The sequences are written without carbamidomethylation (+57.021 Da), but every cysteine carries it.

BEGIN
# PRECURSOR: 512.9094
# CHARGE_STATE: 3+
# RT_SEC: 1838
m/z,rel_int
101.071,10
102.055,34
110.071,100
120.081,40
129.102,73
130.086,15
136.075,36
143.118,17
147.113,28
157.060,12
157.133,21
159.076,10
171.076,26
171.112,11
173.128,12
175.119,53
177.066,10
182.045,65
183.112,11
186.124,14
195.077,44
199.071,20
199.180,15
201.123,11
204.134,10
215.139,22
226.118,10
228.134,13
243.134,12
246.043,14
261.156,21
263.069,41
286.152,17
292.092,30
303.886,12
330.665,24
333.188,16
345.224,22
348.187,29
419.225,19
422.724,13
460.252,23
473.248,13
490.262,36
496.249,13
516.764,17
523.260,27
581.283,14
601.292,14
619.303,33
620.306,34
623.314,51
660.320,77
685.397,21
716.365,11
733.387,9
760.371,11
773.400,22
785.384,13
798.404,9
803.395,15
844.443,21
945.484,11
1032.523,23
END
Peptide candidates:
  DM[Oxidation]LESTAIHW[Trp->Kynurenin]ASR	90%
Mods: oxidation on M2 and oxidation to kynurenine on W10
Molecular formula: C64H101N19O23S
Calculated monoisotopic mass: 1535.7038 Da
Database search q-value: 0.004
Taxon: Homo sapiens
Order not shown by the fragments: D1-M2, A11-S12
Labelled peaks: 110.071 [imm. H]; 660.320 [y5]; 175.119 [y1]; 263.069 [b2]; 102.055 [imm. E]; 523.260 [y4]; 330.665 [y5^2+]; 1032.523 [y9]; 773.400 [y6]; 844.443 [y7]; 199.071 [b2-CH4SO]; 516.764 [y9^2+]; 333.188 [y3]; 581.283 [y10^2+]; 473.248 [y8^2+]; 422.724 [y7^2+]; 945.484 [y8]

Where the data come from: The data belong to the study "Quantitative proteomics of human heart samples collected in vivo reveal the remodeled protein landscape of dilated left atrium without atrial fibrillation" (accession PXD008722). This sample is of Homo sapiens origin. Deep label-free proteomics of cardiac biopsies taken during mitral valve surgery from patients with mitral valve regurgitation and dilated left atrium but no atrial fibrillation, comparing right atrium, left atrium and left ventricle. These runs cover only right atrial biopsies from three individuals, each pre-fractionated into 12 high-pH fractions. Experimental condition: material: right atrium biopsy; clinical group: mitral valve regurgitation; fraction: 9. Peptides were produced with trypsin as the protease. Acquisition details: instrument Q Exactive, fragmentation HCD.